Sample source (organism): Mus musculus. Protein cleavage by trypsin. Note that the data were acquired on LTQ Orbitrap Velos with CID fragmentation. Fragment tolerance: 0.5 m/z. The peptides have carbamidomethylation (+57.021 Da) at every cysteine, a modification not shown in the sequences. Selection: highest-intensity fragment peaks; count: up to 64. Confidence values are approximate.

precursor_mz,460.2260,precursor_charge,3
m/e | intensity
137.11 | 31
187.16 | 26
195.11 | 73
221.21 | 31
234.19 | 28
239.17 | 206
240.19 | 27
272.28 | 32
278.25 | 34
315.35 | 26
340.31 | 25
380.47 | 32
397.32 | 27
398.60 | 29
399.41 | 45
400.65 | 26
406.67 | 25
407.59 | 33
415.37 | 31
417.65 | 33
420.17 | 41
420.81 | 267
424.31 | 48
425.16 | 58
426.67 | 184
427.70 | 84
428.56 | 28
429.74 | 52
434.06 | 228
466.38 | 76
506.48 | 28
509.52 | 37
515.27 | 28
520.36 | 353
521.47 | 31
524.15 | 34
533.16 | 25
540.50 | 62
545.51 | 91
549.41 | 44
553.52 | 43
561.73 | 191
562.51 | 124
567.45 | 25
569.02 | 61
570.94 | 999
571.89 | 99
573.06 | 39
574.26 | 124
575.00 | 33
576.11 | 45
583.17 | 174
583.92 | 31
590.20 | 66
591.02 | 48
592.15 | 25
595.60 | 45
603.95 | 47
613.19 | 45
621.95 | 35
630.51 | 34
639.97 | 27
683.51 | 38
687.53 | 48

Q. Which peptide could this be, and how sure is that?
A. THTGER(+10.01)PFQCK(+8.01) [0.99]

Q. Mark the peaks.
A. {"b2": 239.17, "y2": 315.35, "b3": 340.31, "b4": 397.32, "y8²⁺": 520.36, "y9-H2O²⁺": 561.73, "y9²⁺": 570.94}

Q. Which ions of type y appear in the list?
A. y2, y8 and y9.

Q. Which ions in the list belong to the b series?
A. b2, b3 and b4.

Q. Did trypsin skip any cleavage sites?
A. It has none.